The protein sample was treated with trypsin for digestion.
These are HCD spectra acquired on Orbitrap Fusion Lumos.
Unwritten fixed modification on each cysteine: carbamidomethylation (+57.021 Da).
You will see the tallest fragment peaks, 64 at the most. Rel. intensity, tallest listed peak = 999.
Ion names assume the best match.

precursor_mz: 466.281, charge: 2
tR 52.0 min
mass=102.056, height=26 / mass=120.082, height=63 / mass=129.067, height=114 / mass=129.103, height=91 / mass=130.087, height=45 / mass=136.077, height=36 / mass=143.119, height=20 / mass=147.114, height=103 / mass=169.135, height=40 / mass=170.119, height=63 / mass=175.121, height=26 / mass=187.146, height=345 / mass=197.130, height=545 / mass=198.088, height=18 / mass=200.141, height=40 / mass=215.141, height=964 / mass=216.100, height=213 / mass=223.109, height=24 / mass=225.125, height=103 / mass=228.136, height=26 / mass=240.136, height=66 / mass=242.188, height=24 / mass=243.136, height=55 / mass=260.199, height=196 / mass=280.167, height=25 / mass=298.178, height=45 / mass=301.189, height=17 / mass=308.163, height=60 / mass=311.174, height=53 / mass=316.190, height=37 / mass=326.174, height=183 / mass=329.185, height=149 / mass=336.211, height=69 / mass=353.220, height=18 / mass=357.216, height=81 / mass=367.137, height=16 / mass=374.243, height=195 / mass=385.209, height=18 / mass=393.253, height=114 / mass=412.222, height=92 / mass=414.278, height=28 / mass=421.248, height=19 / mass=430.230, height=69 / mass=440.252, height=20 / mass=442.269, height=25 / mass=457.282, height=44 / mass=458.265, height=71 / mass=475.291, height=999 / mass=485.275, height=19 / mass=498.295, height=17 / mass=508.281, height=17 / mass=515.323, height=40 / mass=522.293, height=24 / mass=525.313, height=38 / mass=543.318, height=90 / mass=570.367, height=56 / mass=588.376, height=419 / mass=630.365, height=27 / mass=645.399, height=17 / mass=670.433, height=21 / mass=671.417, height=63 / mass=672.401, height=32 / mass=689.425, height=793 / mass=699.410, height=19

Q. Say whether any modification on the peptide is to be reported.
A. No.

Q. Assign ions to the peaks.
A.
147.114 y(1) +K
260.199 y(2) +L
374.243 y(3) +N
475.291 y(4) +T
588.376 y(5) +L
689.425 y(6) +T
243.136 b(2) +EI
129.103 y(1)-18
130.087 y(1)-17
242.188 y(2)-18
357.216 y(3)-17
457.282 y(4)-18
458.265 y(4)-17
570.367 y(5)-18
671.417 y(6)-18
672.401 y(6)-17
336.211 y(6)-18^2
225.125 b(2)-18
326.174 b(3)-18
102.056 a(1)
215.141 a(2)
316.190 a(3)
198.088 int(TN-18)
200.141 int(NL-28)
216.100 int(TN)
228.136 int(NL)
311.174 int(LTN-18)
329.185 int(LTN)
430.230 int(TLTN)
442.269 int(LTNL)

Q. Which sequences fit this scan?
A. EITLTNLK (0.99)

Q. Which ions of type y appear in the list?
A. y1, y2, y3, y4, y5 and y6.

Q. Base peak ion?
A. m/z 475.291 is assigned as y(4), that is, the last 4 residues (TNLK), charge 1+.